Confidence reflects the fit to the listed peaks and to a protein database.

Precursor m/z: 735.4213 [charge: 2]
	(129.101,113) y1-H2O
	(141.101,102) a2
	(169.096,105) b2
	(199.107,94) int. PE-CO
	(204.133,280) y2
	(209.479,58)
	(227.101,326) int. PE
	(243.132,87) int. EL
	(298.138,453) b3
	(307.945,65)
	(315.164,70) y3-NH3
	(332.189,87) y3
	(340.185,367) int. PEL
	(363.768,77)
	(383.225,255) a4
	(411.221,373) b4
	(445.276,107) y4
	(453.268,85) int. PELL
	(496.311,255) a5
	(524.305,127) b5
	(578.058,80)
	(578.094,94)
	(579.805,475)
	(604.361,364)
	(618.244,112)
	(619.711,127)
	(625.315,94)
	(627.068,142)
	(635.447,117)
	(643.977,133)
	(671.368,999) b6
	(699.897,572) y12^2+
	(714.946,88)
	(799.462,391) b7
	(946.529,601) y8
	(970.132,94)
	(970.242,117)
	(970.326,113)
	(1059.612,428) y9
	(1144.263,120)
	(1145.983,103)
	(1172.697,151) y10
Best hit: APELLFKPELQGK
Assignment confidence: confident
Alternatives: none found
Modifications: none; Elemental formula: C69H112N16O19; Calculated monoisotopic mass: 1468.8290 Da; Precursor mass error: -0.6 ppm; Explained intensity: 71%; Backbone bonds with an ion: 10 of 12; Protein: Actin (SS50377_15845, V6LIA4); Neutral mass: 1468.828 Da; Residues the ladder does not order: P8-E9, G12-K13

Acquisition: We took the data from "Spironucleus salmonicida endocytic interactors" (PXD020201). In terms of species, the sample is from Spironucleus salmonicida. The study looks at the endocytic system of Giardia lamblia and related metamonads, including clathrin heavy chain (CHC) and light chain across lineages. For Spironucleus salmonicida, HA-tagged CHC interactors were identified by native (non-cross-linked) co-immunoprecipitation, with co-IPs from non-transgenic wild-type parasites as controls. Sample conditions: extract: native anti-HA co-immunoprecipitation eluate. Cleaved with trypsin. The experiment used Orbitrap Fusion Lumos as its mass spectrometer.